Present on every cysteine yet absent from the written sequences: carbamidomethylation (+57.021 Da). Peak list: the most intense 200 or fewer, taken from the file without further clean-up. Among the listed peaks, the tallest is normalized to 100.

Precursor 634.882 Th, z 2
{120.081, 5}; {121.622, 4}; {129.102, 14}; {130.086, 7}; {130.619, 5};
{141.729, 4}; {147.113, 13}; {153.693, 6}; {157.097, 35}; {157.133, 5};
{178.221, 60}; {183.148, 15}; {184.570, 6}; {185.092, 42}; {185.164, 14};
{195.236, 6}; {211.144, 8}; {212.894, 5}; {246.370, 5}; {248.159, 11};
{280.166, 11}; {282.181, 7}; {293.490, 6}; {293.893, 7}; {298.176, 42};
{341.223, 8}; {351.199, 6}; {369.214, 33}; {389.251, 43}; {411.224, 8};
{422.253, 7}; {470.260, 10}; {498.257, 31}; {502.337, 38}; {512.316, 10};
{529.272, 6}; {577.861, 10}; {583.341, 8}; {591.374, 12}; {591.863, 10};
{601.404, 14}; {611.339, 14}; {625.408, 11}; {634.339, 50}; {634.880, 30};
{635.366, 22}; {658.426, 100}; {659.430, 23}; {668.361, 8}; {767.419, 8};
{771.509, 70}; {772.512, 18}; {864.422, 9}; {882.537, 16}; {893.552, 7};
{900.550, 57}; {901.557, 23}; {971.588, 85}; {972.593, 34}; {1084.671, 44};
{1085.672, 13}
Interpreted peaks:
  129.102 y1-18
  130.086 y1-17
  147.113 y1
  157.097 a2
  183.148 internal-PL-28
  185.092 b2
  211.144 internal-PL
  280.166 b3-18
  282.181 internal-PLA
  298.176 b3
  351.199 b4-18
  369.214 b4
  389.251 y2
  411.224 internal-PLAE
  470.260 a5
  498.257 b5
  502.337 y3
  512.316 internal-GVLK[GG]
  583.341 a6
  601.404 y4
  611.339 b6
  634.880 precursor^2
  658.426 y5
  659.430 y5 M+1
  668.361 b7
  771.509 y6
  772.512 y6 M+1
  882.537 y7-18
  900.550 y7
  901.557 y7 M+1
  971.588 y8
  972.593 y8 M+1
  1084.671 y9
  1085.672 y9 M+1
Proposed peptides:
1. SPLAELGVLK[GG]K: secure, 99%
Formula: C57H101N15O17; Intensity explained: 75%; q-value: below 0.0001; Source protein: DNA excision repair protein ERCC-6-like (ERCC6L, Q2NKX8); Order taken from the database: S1-P2

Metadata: Sample origin: Homo sapiens. HEK293T lysates trypsin-digested; K-ε-GG ubiquitin remnant peptides enriched (PTMScan kit); EASY-nLC 1200 C18 120-min gradient; Orbitrap Fusion Lumos DDA, HCD 30%. Sample conditions: strain: HEK293T; material: cells; genotype: mysterin RING finger mutant (H4014N) overexpression; extract: K-ε-GG ubiquitin remnant peptide enrichment. Enzyme: trypsin. Recorded with HCD fragmentation (instrument: Orbitrap Fusion Lumos).